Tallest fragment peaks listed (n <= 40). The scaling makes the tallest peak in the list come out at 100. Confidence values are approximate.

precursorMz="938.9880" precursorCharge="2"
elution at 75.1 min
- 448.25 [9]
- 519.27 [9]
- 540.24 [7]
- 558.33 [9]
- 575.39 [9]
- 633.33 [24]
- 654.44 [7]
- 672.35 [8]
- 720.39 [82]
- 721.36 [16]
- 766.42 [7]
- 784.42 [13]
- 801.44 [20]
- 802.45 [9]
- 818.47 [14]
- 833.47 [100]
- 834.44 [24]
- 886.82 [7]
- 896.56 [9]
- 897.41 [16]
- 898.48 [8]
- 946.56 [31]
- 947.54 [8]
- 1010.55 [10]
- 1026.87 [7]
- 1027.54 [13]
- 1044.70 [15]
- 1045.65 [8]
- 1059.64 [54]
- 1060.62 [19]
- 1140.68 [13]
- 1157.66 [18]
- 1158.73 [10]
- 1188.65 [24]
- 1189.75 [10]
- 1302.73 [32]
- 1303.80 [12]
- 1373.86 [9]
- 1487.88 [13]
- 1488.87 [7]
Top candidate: FIENANEIILSNATAEK (near certain, 99%)
Calculated mass: 1875.9578 Da
Precursor error: +1.9 ppm
Share of listed intensity explained: 87%
Bond coverage: 11 of 16
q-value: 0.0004
Protein match: ABC transporter domain-containing protein (mhp395, Q600Q9)
Species: Mesomycoplasma hyopneumoniae
Neutral mass: 1875.961 Da
Order taken from the database: F1-E3, T14-K17
Explained peaks:
833.47,y8
720.39,y7
1059.64,y10
1302.73,y12
946.56,y9
1188.65,y11
633.33,y6
834.44,y8 M+1
801.44,b7-NH3
1060.62,y10 M+1
1157.66,b10
721.36,y7 M+1
1044.70,b9
818.47,b7
1487.88,y14
1027.54,b9-NH3
1140.68,b10-NH3
1303.80,y12 M+1
1158.73,b10 M+1
1189.75,y11 M+1
802.45,b7-NH3 M+1
448.25,y4
558.33,b5-NH3
575.39,b5
1373.86,y13
519.27,y5
1045.65,b9 M+1
672.35,b6-NH3
947.54,y9 M+1
1488.87,y14 M+1

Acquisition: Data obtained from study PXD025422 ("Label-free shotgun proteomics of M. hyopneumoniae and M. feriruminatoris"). The study's record names Mesomycoplasma hyopneumoniae 232 and Mycoplasma feriruminatoris. Recorded for this sample: strain: 232; material: cells; medium: Hayflick medium without glucose with 0.5% sodium pyruvate; time: 48 h growth. The proteins had been digested by trypsin. Fragmentation: CID; instrument: LTQ Orbitrap Velos. Fragment masses are of low resolution, good to about 0.5 m/z.